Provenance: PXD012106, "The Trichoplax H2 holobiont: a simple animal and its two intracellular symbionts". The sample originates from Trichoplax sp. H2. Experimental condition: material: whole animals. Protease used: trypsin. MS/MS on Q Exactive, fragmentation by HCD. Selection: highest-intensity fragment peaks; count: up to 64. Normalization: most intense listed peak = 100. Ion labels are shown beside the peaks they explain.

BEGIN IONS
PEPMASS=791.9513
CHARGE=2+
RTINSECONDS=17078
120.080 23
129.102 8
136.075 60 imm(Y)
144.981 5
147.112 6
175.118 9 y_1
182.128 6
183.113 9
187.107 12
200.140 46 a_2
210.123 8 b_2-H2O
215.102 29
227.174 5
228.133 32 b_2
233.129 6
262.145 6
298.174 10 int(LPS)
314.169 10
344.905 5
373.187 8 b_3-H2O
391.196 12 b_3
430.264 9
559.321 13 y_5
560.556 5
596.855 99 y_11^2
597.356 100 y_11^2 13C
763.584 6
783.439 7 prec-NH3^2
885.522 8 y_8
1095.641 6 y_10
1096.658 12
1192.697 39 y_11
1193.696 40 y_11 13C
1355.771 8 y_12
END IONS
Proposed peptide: QVYPPINVLPSLSR (90%)
Elemental formula: C73H119N19O20
Theoretical neutral mass: 1581.8879 Da
Share of listed intensity explained: 76%
Backbone bonds with an ion: 6 of 13
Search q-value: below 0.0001